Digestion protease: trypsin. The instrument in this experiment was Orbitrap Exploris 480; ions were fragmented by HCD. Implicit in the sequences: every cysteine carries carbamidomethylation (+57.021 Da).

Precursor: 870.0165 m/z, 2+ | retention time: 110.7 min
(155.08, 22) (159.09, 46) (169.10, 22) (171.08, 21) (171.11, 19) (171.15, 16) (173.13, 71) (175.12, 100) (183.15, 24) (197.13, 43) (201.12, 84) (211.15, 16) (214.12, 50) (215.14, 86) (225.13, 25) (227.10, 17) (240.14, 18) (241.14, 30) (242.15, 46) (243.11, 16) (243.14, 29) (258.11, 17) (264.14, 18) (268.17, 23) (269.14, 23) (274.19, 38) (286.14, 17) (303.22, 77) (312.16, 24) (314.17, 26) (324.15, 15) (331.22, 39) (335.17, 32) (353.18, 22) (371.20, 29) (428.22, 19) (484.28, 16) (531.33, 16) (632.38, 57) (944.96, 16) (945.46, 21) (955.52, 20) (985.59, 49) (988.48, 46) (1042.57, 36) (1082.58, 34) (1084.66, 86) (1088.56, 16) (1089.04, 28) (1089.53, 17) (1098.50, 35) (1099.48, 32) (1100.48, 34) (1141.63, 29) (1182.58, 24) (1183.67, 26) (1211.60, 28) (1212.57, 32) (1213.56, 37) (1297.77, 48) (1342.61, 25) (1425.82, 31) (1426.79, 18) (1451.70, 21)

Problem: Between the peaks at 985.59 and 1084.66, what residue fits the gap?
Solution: Delta = 99.07; match: valine (V) (residue mass 99.07).

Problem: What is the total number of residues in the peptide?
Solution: 15 residues.

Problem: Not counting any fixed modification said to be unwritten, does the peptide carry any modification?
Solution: No reportable modification.

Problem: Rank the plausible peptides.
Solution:
* SIIQNVVNNLIIDKR | very strong, 99%

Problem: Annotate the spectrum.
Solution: 175.12: y1 | 303.22: y2 | 531.33: y4 | 985.59: y8 | 1084.66: y9 | 1297.77: y11 | 1425.82: y12 | 201.12: b2 | 484.28: y8-H2O(2+) | 173.13: a2

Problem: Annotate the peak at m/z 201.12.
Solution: The ion b2 gives the peak at m/z 201.12; it corresponds to the first 2 residues (SI), charge 1+.

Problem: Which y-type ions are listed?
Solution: y1, y2, y4, y8, y9, y11 and y12.

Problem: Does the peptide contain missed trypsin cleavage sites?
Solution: The sequence shows 1: after K14.

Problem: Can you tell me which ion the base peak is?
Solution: m/z 175.12 is labelled y1, which refers to the last residue (R), charge 1+.